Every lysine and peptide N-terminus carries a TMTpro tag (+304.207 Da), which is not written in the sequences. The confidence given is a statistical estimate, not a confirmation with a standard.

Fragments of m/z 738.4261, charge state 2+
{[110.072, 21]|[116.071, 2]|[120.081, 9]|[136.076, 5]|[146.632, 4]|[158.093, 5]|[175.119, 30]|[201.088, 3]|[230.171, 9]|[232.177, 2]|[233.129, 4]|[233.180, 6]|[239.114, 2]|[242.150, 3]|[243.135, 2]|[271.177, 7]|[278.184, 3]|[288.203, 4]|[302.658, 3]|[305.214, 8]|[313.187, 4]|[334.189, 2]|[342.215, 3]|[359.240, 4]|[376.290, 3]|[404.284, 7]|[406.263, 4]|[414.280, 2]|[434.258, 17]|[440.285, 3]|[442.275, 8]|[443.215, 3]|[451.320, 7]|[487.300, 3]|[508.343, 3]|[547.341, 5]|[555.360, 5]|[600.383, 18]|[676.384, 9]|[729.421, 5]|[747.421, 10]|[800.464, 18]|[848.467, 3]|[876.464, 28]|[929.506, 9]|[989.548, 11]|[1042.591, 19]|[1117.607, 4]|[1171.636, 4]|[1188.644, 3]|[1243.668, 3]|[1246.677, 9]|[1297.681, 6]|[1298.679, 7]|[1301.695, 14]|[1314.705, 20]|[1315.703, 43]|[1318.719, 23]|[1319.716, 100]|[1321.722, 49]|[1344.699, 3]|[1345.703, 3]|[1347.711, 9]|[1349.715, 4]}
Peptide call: EIEAEIQALR
Chance of being right: 0.99
Alternatives: nothing close
Modifications: only the fixed ones
Elemental formula: C58[13C]7H111N15[15N]2O21
Error: +4.1 ppm
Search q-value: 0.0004
Protein match: Neurofilament medium polypeptide (Nefm, P08553)
Measured neutral mass: 1474.838 Da
Order not shown by the fragments: none
Fragment annotation:
{[110.072, 21] = unassigned|[116.071, 2] = unassigned|[120.081, 9] = unassigned|[136.076, 5] = unassigned|[146.632, 4] = unassigned|[158.093, 5] = y1-NH3|[175.119, 30] = y1|[201.088, 3] = unassigned|[230.171, 9] = unassigned|[232.177, 2] = unassigned|[233.129, 4] = unassigned|[233.180, 6] = unassigned|[239.114, 2] = unassigned|[242.150, 3] = unassigned|[243.135, 2] = unassigned|[271.177, 7] = y2-NH3|[278.184, 3] = unassigned|[288.203, 4] = y2|[302.658, 3] = unassigned|[305.214, 8] = tag ion|[313.187, 4] = internal IQA|[334.189, 2] = unassigned|[342.215, 3] = y3-NH3|[359.240, 4] = y3|[376.290, 3] = unassigned|[404.284, 7] = unassigned|[406.263, 4] = a1|[414.280, 2] = unassigned|[434.258, 17] = b1|[440.285, 3] = unassigned|[442.275, 8] = unassigned|[443.215, 3] = internal IEAE|[451.320, 7] = unassigned|[487.300, 3] = y4|[508.343, 3] = unassigned|[547.341, 5] = b2|[555.360, 5] = unassigned|[600.383, 18] = y5|[676.384, 9] = b3|[729.421, 5] = y6|[747.421, 10] = b4|[800.464, 18] = y7|[848.467, 3] = a5|[876.464, 28] = b5|[929.506, 9] = y8|[989.548, 11] = b6|[1042.591, 19] = y9|[1117.607, 4] = b7|[1171.636, 4] = unassigned|[1188.644, 3] = b8|[1243.668, 3] = unassigned|[1246.677, 9] = unassigned|[1297.681, 6] = unassigned|[1298.679, 7] = unassigned|[1301.695, 14] = unassigned|[1314.705, 20] = unassigned|[1315.703, 43] = unassigned|[1318.719, 23] = unassigned|[1319.716, 100] = unassigned|[1321.722, 49] = unassigned|[1344.699, 3] = unassigned|[1345.703, 3] = unassigned|[1347.711, 9] = unassigned|[1349.715, 4] = unassigned}

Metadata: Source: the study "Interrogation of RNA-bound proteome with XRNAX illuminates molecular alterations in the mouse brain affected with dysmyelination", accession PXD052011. Sample from Mus musculus. Sample details: material: whole brain. Protein cleavage by trypsin. Note that the data were acquired on Q Exactive HF-X with HCD fragmentation.